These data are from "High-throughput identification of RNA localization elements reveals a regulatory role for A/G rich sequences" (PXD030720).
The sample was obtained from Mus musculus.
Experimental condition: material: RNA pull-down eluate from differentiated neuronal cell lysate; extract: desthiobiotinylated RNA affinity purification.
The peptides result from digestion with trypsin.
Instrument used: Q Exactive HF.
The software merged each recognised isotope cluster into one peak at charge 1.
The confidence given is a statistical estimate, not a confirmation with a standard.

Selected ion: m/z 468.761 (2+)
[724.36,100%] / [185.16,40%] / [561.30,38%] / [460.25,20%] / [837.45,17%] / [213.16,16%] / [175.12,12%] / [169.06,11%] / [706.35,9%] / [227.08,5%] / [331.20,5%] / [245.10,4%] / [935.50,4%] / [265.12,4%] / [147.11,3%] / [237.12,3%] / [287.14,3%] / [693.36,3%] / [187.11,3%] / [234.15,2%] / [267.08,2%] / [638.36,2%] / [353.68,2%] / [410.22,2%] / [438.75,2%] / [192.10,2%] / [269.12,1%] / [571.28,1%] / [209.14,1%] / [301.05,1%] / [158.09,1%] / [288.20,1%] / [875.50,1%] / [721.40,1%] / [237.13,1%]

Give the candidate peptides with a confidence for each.
VLYTGVER [0.99]

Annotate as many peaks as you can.
y6 at 724.36, a2 at 185.16, y5 at 561.30, y4 at 460.25, y7 at 837.45, b2 at 213.16, y1 at 175.12, y6-H2O at 706.35, int. YT at 265.12, int. YT-CO at 237.12, y2-NH3 at 287.14, y6-H2O++ at 353.68, y7-H2O++ at 410.22, y1-NH3 at 158.09

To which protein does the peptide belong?
Microprocessor complex subunit DGCR8 (Dgcr8, Q9EQM6), residues 135 to 142.